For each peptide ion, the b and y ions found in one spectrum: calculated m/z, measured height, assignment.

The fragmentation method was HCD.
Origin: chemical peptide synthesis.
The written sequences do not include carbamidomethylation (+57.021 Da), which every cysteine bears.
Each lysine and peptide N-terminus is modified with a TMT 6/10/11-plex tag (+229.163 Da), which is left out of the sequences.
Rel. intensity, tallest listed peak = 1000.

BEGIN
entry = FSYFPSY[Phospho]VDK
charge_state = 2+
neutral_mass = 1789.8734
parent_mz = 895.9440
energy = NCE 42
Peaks
376.276;1000 (y1)
464.271;880 (b2)
627.334;680 (b3)
377.239;540 (b1)
774.402;300 (b4)
491.303;230 (y2)
1017.486;160 (y6)
590.371;150 (y3)
920.433;50 (y5)
833.401;40 (y4)
958.487;40 (b6)
509.246;30 (y6^2)
1164.554;20 (y7)
1327.617;20 (y8)
1201.517;10 (b7)
1415.612;10 (b9)
END

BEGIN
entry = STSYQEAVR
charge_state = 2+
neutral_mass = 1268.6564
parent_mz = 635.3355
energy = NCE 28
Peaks
175.119;1000 (y1)
345.224;750 (y3)
925.446;500 (b6)
1095.552;338 (b8)
996.484;323 (b7)
317.202;309 (b1)
668.345;191 (b4)
953.469;191 (y8)
796.404;162 (b5)
505.282;132 (b3)
418.250;118 (b2)
765.389;103 (y6)
852.421;103 (y7)
END

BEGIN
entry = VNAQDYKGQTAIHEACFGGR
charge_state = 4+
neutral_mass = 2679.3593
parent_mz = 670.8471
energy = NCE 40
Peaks
796.341;1000 (y7)
667.298;940 (y6)
817.949;870 (b11^2)
933.400;650 (y8)
639.366;620 (b7^2)
782.430;610 (b10^2)
757.404;560 (b5)
731.906;400 (b9^2)
443.282;310 (b2)
467.203;310 (y8^2)
874.491;310 (b12^2)
596.261;290 (y5)
329.239;230 (b1)
667.877;230 (b8^2)
175.119;220 (y1)
514.319;220 (b3)
436.230;170 (y4)
642.377;160 (b4)
1046.484;140 (y9)
289.162;110 (y3)
920.468;100 (b6)
1117.521;90 (y10)
1218.568;80 (y11)
629.016;50 (b13^3)
962.488;40 (y15^2)
1403.648;40 (y13)
232.140;20 (y2)
672.030;20 (b14^3)
END

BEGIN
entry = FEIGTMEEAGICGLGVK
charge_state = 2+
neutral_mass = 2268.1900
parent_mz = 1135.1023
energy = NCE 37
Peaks
506.281;1000 (b2)
376.276;720 (y1)
532.366;540 (y3)
862.502;380 (y6)
619.365;360 (b3)
377.239;340 (b1)
777.434;280 (b5)
702.471;260 (y5)
676.387;230 (b4)
1032.607;210 (y8)
1037.517;210 (b7)
1166.560;210 (b8)
475.344;170 (y2)
1103.644;160 (y9)
1294.619;160 (b10)
645.450;140 (y4)
908.475;140 (b6)
1232.687;80 (y10)
1237.597;80 (b9)
975.586;60 (y7)
1361.730;60 (y11)
1407.703;60 (b11)
1650.839;50 (y14)
END

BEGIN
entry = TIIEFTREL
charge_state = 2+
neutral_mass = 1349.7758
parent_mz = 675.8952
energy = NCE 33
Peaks
686.429;1000 (b4)
545.827;800 (b7^2)
665.362;580 (y5)
610.348;560 (b8^2)
331.218;530 (b1)
444.302;420 (b2)
557.386;400 (b3)
833.497;370 (b5)
907.488;350 (y7)
1020.572;330 (y8)
794.404;210 (y6)
934.545;190 (b6)
417.246;110 (y3)
518.293;60 (y4)
132.102;50 (y1)
261.145;40 (y2)
END

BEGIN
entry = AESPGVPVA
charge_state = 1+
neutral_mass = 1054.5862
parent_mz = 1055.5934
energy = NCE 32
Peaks
770.425;1000 (b6)
671.356;510 (b5)
517.282;420 (b3)
430.250;290 (b2)
286.176;210 (y3)
301.207;90 (b1)
539.319;90 (y6)
966.546;90 (b8)
867.477;30 (b7)
626.351;20 (y7)
614.335;10 (b4)
END

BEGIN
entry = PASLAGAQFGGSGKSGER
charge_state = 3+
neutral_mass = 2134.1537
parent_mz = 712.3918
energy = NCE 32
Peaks
175.119;1000 (y1)
981.028;892 (b17^2)
769.400;676 (y14^2)
869.458;648 (y16^2)
797.472;514 (b7)
669.413;459 (b5)
726.435;432 (b6)
925.530;432 (b8)
733.881;406 (y13^2)
485.292;351 (b3)
598.376;351 (b4)
825.942;351 (y15^2)
398.260;324 (b2)
669.852;324 (y11^2)
904.976;324 (y17^2)
1063.569;324 (y9)
605.823;270 (y10^2)
705.370;270 (y12^2)
532.288;243 (y9^2)
844.480;189 (b14^2)
1210.638;189 (y10)
431.751;162 (y6^2)
475.267;135 (y7^2)
END

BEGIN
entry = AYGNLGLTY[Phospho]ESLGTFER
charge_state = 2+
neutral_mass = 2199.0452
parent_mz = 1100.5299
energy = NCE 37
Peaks
301.207;1000 (b1)
635.335;820 (b4)
175.119;680 (y1)
464.271;470 (b2)
805.441;470 (b6)
748.419;380 (b5)
918.525;340 (b7)
609.299;330 (y5)
809.415;330 (y7)
1452.641;250 (y12)
521.292;230 (b3)
1019.572;210 (b8)
304.162;140 (y2)
722.383;130 (y6)
1282.535;130 (y10)
451.230;120 (y3)
552.278;100 (y4)
938.458;90 (y8)
1565.725;90 (y13)
1181.487;70 (y9)
1395.619;60 (y11)
1736.789;60 (y15)
1391.645;50 (b10)
1899.852;50 (y16)
1262.602;30 (b9)
END

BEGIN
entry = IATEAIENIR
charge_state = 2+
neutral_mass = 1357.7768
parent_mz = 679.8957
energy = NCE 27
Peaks
1016.537;1000 (y9)
343.254;618 (b1)
715.410;618 (y6)
957.545;441 (b7)
644.373;353 (y5)
175.119;323 (y1)
402.246;294 (y3)
828.503;294 (b6)
945.500;294 (y8)
414.291;265 (b2)
1071.588;265 (b8)
1184.672;177 (b9)
844.452;147 (y7)
515.339;88 (b3)
288.203;59 (y2)
358.208;59 (y6^2)
531.289;59 (y4)
END